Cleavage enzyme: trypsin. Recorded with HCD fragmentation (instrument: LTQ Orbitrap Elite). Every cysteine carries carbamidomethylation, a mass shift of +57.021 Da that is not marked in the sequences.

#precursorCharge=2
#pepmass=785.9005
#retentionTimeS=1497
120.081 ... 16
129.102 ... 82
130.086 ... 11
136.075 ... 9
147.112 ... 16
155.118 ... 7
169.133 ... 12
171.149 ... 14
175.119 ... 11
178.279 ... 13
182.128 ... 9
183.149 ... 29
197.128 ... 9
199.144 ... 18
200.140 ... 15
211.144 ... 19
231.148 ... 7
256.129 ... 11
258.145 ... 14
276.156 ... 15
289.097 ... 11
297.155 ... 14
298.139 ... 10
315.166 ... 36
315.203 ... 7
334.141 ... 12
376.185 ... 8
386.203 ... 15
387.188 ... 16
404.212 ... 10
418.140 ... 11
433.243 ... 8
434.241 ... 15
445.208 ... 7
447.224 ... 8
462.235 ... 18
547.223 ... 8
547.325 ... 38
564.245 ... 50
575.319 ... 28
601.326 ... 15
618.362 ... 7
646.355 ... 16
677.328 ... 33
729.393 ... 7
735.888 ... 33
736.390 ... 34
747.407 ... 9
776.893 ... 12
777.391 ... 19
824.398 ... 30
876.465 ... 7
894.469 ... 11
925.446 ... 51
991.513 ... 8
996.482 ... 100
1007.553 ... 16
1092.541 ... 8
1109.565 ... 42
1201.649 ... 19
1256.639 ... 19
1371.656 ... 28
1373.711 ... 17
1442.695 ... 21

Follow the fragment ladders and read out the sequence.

Precursor (2+) at m/z 785.9005: neutral mass 1569.786 Da.

y series | from C-terminus | start H2O + H+ (19.018):
y1 147.112: +128.094 = K
y2 276.156: +129.044 = E
y3 404.212: +128.056 = Q
y4 564.245: +160.033 = C(+57.02)
y5 677.328: +113.083 = L/I
y6 824.398: +147.070 = F
y7 925.446: +101.048 = T
y8 996.482: +71.036 = A
y9 1109.565: +113.083 = L/I
y10 1256.639: +147.074 = F
y11 1371.656: +115.017 = D
y12 1442.695: +71.039 = A
Taking the last y ion from MH+ leaves 128.10 = K

From a start of one proton (1.007), the b ions read from the N-terminal end:
b2 200.140: +199.133 = a gap that fits A + K (order open)
b3 315.166: +115.026 = D
b4 462.235: +147.069 = F
b5 575.319: +113.084 = L/I
b6 646.355: +71.036 = A
b7 747.407: +101.052 = T
b8 894.469: +147.062 = F
b9 1007.553: +113.084 = L/I

The assignment is KADFIATFLCQEK, and calculation gives its mass as 1569.786 Da. The ladders do not distinguish L from I.

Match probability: 0.99
Fragment annotation: imm F = 120.081 | y1-H2O = 129.102 | y1-NH3 = 130.086 | y1 = 147.112 | b2-H2O = 182.128 | b2 = 200.140 | y2-H2O = 258.145 | y2 = 276.156 | internal CQ = 289.097 | b3-H2O = 297.155 | b3-NH3 = 298.139 | b3 = 315.166 | internal ADF = 334.141 | internal DFI = 376.185 | y3-H2O = 386.203 | y3-NH3 = 387.188 | y3 = 404.212 | internal CQE = 418.140 | internal FIAT = 433.243 | a4 = 434.241 | b4-NH3 = 445.208 | internal ADFI = 447.224 | b4 = 462.235 | y4-NH3 = 547.223 | a5 = 547.325 | y4 = 564.245 | b5 = 575.319 | a6 = 618.362 | b6 = 646.355 | y5 = 677.328 | b7-H2O = 729.393 | b7 = 747.407 | parent-H2O++ = 776.893 | parent-NH3++ = 777.391 | y6 = 824.398 | b8-H2O = 876.465 | b8 = 894.469 | y7 = 925.446 | y8 = 996.482 | b9 = 1007.553 | y9-NH3 = 1092.541 | y9 = 1109.565 | y10 = 1256.639 | y11 = 1371.656 | y12 = 1442.695
Likely interfering peptide: SAPLPLTVEEFAPAK (2+), giving b3 = 256.129 | y3 = 315.203 | y9 = 991.513 | y11 = 1201.649